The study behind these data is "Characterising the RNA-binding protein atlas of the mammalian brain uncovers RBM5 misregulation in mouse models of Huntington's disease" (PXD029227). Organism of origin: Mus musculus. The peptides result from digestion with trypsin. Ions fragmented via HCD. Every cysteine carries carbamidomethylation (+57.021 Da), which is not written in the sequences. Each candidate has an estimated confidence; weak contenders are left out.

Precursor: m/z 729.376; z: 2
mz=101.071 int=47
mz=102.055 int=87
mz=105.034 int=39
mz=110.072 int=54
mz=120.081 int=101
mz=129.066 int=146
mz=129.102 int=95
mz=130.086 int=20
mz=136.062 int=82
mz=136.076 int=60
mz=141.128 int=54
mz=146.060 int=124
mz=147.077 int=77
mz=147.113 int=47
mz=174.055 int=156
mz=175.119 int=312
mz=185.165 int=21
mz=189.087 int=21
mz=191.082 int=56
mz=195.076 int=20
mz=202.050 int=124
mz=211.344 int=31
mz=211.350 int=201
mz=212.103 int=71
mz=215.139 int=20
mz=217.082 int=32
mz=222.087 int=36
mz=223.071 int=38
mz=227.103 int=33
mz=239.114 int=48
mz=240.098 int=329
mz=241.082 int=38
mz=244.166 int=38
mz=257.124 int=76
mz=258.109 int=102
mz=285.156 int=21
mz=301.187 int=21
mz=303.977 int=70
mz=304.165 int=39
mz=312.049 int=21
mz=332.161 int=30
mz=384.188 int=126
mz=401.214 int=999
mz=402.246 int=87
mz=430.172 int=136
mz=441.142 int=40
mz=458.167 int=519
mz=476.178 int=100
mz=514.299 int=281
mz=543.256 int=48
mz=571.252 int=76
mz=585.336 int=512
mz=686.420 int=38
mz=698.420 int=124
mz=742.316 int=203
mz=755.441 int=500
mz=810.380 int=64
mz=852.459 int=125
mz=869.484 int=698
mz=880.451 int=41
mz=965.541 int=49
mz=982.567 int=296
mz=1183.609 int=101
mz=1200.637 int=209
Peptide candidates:
1. EQW(+31.99)LNGLALPER (high)
Formula: C64H100N18O21
Calculated mass: 1456.7310 Da
Protein: Spectrin beta chain (Sptbn2, Q68FG2)
Protein's organism: Mus musculus
Fragment matches:
mz=101.071 int=47 imm Q
mz=102.055 int=87 a1
mz=105.034 int=39 unassigned
mz=110.072 int=54 unassigned
mz=120.081 int=101 unassigned
mz=129.066 int=146 unassigned
mz=129.102 int=95 unassigned
mz=130.086 int=20 unassigned
mz=136.062 int=82 unassigned
mz=136.076 int=60 unassigned
mz=141.128 int=54 unassigned
mz=146.060 int=124 unassigned
mz=147.077 int=77 unassigned
mz=147.113 int=47 unassigned
mz=174.055 int=156 unassigned
mz=175.119 int=312 y1
mz=185.165 int=21 unassigned
mz=189.087 int=21 unassigned
mz=191.082 int=56 unassigned
mz=195.076 int=20 unassigned
mz=202.050 int=124 unassigned
mz=211.344 int=31 unassigned
mz=211.350 int=201 unassigned
mz=212.103 int=71 unassigned
mz=215.139 int=20 unassigned
mz=217.082 int=32 unassigned
mz=222.087 int=36 unassigned
mz=223.071 int=38 unassigned
mz=227.103 int=33 internal-PE
mz=239.114 int=48 unassigned
mz=240.098 int=329 b2-H2O
mz=241.082 int=38 b2-NH3
mz=244.166 int=38 unassigned
mz=257.124 int=76 unassigned
mz=258.109 int=102 b2
mz=285.156 int=21 internal-LNG
mz=301.187 int=21 unassigned
mz=303.977 int=70 unassigned
mz=304.165 int=39 y2
mz=312.049 int=21 unassigned
mz=332.161 int=30 internal-W(+31.99)L
mz=384.188 int=126 y3-NH3
mz=401.214 int=999 y3
mz=402.246 int=87 unassigned
mz=430.172 int=136 unassigned
mz=441.142 int=40 unassigned
mz=458.167 int=519 b3-H2O
mz=476.178 int=100 b3
mz=514.299 int=281 y4
mz=543.256 int=48 unassigned
mz=571.252 int=76 b4-H2O
mz=585.336 int=512 y5
mz=686.420 int=38 unassigned
mz=698.420 int=124 y6
mz=742.316 int=203 b6-H2O
mz=755.441 int=500 y7
mz=810.380 int=64 unassigned
mz=852.459 int=125 y8-NH3
mz=869.484 int=698 y8
mz=880.451 int=41 unassigned
mz=965.541 int=49 y9-NH3
mz=982.567 int=296 y9
mz=1183.609 int=101 y10-NH3
mz=1200.637 int=209 y10